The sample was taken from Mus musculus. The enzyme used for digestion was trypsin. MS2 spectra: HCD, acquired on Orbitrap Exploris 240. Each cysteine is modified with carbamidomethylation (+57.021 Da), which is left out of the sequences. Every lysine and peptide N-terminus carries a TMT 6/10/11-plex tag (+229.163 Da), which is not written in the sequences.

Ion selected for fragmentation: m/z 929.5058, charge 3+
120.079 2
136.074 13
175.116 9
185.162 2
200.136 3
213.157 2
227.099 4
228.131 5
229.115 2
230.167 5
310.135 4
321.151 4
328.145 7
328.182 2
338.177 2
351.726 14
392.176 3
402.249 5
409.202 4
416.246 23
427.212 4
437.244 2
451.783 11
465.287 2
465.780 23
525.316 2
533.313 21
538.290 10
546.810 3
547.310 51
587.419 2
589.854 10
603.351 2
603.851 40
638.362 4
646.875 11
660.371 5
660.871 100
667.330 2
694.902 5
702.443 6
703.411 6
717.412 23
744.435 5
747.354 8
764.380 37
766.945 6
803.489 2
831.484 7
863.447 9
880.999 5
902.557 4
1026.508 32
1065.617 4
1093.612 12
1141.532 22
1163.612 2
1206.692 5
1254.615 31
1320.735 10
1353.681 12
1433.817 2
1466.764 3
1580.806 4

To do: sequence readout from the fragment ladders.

From precursor m/z 929.5058 and charge 3+, the neutral mass comes to 2785.496 Da.

y ladder as read from the C-terminus, with water plus a proton (19.018) as the base:
y1 175.116: +156.098 = R
y2 338.177: +163.061 = Y
y3 437.244: +99.067 = V
y4 538.290: +101.046 = T
y5 667.330: +129.040 = E
y6 764.380: +97.050 = P
y7 863.447: +99.067 = V
y8 1026.508: +163.061 = Y
y9 1141.532: +115.024 = D
y10 1254.615: +113.083 = L/I
y11 1353.681: +99.066 = V
y12 1466.764: +113.083 = L/I
y13 1580.806: +114.042 = N
MH+ - last y ion: 1205.70 = a stretch of undetermined residues

Reading from the N-terminal end, the b series starts at a proton (1.007):
b1 587.419: +586.412 = K(+229.16) with the terminal +229.16
b2 702.443: +115.024 = D
b3 831.484: +129.041 = E
b5 1093.612: +262.128 = a gap (could be V + Y, in either order)
b6 1206.692: +113.080 = L/I
b7 1320.735: +114.043 = N
b8 1433.817: +113.082 = L/I

Result: KDE{262.128}LNLVLDYVPETVYR, incomplete where a mass is shown. Read L as L or I.

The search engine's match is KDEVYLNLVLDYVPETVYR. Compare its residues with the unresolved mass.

262.128 = VY (calculated 262.132)
Its calculated mass is 2785.531 Da, and the precursor gives 2785.496.

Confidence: 0.99
Fragment annotation: 136.074 (imm(Y)), 175.116 (y1), 185.162 (internal LV-CO), 200.136 (internal LN-CO), 213.157 (internal LV), 227.099 (internal PE), 228.131 (internal LN), 229.115 (internal EV), 230.167 (intact tag), 310.135 (internal PET-H2O), 321.151 (y2-NH3), 328.145 (internal PET), 328.182 (internal VLD), 338.177 (y2), 351.726 (b2++), 392.176 (internal EVY), 416.246 (b3++), 427.212 (internal VPET), 437.244 (y3), 465.780 (b4++), 538.290 (y4), 547.310 (b5++), 587.419 (b1), 603.851 (b6++), 660.871 (b7++), 667.330 (y5), 702.443 (b2), 717.412 (b8++), 747.354 (y6-NH3), 764.380 (y6), 766.945 (b9++), 803.489 (a3), 831.484 (b3), 863.447 (y7), 880.999 (b11++), 1026.508 (y8), 1065.617 (a5), 1093.612 (b5), 1141.532 (y9), 1206.692 (b6), 1254.615 (y10), 1320.735 (b7), 1353.681 (y11), 1433.817 (b8), 1466.764 (y12), 1580.806 (y13)